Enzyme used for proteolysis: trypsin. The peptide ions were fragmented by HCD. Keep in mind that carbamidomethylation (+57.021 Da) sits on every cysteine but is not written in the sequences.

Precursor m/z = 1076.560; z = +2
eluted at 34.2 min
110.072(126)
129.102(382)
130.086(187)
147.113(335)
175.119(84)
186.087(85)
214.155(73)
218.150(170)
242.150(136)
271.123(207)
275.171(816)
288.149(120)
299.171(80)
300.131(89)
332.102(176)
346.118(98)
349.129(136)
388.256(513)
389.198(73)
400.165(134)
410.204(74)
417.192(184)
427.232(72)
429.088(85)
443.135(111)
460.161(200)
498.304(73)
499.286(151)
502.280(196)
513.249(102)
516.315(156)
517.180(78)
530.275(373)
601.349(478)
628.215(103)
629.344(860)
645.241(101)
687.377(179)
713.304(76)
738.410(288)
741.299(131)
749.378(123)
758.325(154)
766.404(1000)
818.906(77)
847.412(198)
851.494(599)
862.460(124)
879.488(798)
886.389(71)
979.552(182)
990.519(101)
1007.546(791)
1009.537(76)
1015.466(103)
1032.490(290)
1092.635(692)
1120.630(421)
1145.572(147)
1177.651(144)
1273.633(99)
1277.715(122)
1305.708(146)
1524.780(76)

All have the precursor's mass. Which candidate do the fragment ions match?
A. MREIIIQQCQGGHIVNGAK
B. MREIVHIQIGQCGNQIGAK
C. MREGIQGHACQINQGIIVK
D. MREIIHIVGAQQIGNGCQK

MREIVHIQIGQCGNQIGAK, labeled B.

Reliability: firm
Explained peaks: {"110.072": "H immonium", "129.102": "y1-H2O", "130.086": "y1-NH3", "147.113": "y1", "186.087": "internal GQ", "214.155": "internal IQ-CO", "218.150": "y2", "242.150": "internal IQ", "271.123": "b2-NH3", "275.171": "y3", "288.149": "b2", "299.171": "internal QIG", "300.131": "internal GNQ", "332.102": "internal CGN", "346.118": "internal GQC", "388.256": "y4", "389.198": "a3", "400.165": "b3-NH3", "417.192": "b3", "427.232": "internal QIGQ", "460.161": "internal QCGN", "498.304": "internal REIV", "499.286": "y5-NH3", "502.280": "a4", "513.249": "b4-NH3", "516.315": "y5", "530.275": "b4", "601.349": "a5", "629.344": "b5", "687.377": "y7", "738.410": "a6", "749.378": "b6-NH3", "766.404": "b6", "818.906": "b14(2+)", "847.412": "y8", "851.494": "a7", "862.460": "b7-NH3", "879.488": "b7", "979.552": "a8", "990.519": "b8-NH3", "1007.546": "b8", "1015.466": "y10-NH3", "1032.490": "y10", "1092.635": "a9", "1120.630": "b9", "1145.572": "y11", "1177.651": "b10", "1273.633": "y12", "1277.715": "a11", "1305.708": "b11"}